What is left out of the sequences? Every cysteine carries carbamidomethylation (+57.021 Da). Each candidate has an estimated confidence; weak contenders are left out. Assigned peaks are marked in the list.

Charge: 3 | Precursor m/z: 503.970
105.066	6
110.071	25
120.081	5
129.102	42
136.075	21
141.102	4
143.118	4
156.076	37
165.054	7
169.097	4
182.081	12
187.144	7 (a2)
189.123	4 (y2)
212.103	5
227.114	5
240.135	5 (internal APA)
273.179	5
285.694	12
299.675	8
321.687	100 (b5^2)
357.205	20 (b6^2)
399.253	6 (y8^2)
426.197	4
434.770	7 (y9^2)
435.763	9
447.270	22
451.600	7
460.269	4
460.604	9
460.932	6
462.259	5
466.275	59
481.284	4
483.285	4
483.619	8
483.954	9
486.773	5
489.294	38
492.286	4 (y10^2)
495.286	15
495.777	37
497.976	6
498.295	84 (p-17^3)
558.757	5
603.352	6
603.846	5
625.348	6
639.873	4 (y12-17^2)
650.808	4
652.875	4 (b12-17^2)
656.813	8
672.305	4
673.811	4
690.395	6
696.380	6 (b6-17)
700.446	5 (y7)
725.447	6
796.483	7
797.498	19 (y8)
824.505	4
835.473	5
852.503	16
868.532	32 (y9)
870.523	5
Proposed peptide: TIRRDAPAGRKVGL
Posterior probability: 90%
PTMs: none; Formula: C64H116N24O18; Monoisotopic mass: 1508.8899 Da; Share of listed intensity explained: 36%; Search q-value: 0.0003; Species: Homo sapiens; Precursor neutral mass: 1508.888 Da

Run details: The sample comes from Homo sapiens. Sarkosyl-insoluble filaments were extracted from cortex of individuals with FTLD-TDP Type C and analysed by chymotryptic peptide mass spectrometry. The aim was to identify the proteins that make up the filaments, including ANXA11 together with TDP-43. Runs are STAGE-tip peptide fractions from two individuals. The sample: material: prefrontal cortex, sarkosyl-insoluble filament extract; clinical group: FTLD-TDP type C; extract: sarkosyl-insoluble, chymotrypsin digest; fraction: 2. Cleaved with chymotrypsin. Spectra were recorded on Q Exactive Plus using HCD fragmentation.